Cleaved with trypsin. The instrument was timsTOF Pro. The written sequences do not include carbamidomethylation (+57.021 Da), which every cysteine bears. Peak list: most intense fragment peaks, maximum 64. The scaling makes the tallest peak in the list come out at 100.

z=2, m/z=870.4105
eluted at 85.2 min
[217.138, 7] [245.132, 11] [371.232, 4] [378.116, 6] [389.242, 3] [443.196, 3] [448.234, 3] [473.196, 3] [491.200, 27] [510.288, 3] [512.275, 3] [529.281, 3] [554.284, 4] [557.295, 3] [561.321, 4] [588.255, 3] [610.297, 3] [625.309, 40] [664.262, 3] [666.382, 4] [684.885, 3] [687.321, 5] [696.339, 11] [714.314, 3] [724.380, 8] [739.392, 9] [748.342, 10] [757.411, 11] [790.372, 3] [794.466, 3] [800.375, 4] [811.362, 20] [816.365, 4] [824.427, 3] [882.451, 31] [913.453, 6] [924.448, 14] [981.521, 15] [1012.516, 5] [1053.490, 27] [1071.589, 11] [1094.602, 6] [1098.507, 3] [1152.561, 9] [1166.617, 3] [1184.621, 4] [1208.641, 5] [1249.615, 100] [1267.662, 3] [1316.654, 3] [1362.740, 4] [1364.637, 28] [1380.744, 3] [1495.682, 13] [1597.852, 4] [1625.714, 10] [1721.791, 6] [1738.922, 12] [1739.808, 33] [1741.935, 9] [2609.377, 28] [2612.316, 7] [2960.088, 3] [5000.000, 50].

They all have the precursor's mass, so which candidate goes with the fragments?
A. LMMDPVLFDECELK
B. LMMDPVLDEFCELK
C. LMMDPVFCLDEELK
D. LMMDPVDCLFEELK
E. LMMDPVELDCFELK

E.

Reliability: almost certain, 99%
Labelled peaks: y(3) +ELK at 389.242; y(5) +CF at 696.339; y(6) +D at 811.362; y(7) +L at 924.448; y(8) +E at 1053.490; y(9) +V at 1152.561; y(10) +P at 1249.615; y(10)^2+ at 625.309; y(11) +D at 1364.637; y(12) +M at 1495.682; y(12)^2+ at 748.342; b(2) +LM at 245.132; b(4) +MD at 491.200; b(5) +P at 588.255; b(6) +V at 687.321; b(7) +E at 816.365; y(3)-18 at 371.232; b(4)-18 at 473.196; a(2) at 217.138; precursor at 1739.808; internal-MMD at 378.116; internal-MDPV at 443.196; internal-PVELD at 554.284; internal-PVELDC at 714.314